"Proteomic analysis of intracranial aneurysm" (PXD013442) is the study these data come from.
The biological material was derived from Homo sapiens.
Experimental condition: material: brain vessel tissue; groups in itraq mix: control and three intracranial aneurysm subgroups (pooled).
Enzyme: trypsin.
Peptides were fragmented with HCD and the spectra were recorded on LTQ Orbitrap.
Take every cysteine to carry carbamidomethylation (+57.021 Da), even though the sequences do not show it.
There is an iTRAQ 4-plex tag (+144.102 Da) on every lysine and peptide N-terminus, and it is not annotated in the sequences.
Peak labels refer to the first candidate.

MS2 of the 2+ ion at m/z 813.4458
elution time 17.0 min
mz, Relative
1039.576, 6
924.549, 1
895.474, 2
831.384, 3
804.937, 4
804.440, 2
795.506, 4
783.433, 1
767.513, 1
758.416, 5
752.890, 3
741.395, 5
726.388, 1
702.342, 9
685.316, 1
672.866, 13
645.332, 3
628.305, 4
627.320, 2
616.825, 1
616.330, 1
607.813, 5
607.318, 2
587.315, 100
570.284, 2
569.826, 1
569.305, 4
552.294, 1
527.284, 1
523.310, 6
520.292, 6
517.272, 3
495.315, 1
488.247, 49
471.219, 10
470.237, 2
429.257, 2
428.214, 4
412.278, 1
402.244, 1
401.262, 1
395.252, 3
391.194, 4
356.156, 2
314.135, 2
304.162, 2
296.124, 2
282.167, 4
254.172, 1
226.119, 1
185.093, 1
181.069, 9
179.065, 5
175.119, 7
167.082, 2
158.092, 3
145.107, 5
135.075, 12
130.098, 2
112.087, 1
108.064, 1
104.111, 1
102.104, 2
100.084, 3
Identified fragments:
| m/z | ion |
|---|---|
| 175.119 | y1+ |
| 304.162 | y2+ |
| 391.194 | y3+ |
| 488.247 | y4+ |
| 587.315 | y5+ |
| 702.342 | y6+ |
| 831.384 | y7+ |
| 552.294 | y8++ |
| 616.330 | y9++ |
| 672.866 | y10++ |
| 282.167 | b1+ |
| 395.252 | b2+ |
| 523.310 | b3+ |
| 795.506 | b4+ |
| 924.549 | b5+ |
| 1039.576 | b6+ |
| 520.292 | b6++ |
| 569.826 | b7++ |
| 726.388 | b10++ |
| 158.092 | y1-NH3+ |
| 470.237 | y4-H2O+ |
| 471.219 | y4-NH3+ |
| 569.305 | y5-H2O+ |
| 570.284 | y5-NH3+ |
| 685.316 | y6-NH3+ |
| 607.318 | y9-H2O++ |
| 607.813 | y9-NH3++ |
| 254.172 | a1+ |
| 495.315 | a3+ |
| 767.513 | a4+ |
| 804.440 | precursor-H2O++ |
| 804.937 | precursor-NH3++ |
| 167.082 | int PS-H2O |
| 185.093 | int PS |
| 296.124 | int PSE-H2O |
| 314.135 | int PSE |
| 401.262 | int QK |
| 402.244 | int KE |
| 517.272 | int KED |
| 645.332 | int QKED |
| 112.087 | imm. R-NH3 |
Top candidate: HIQKEDVPSER 0.99
Chemical formula: C64[13C]6H116N20[15N]2O22
Theoretical neutral mass: 1624.8777 Da
Mass error: -0.4 ppm
Protein: Alpha-S1-casein (CSN1S1, P02662)
Residues: 95-105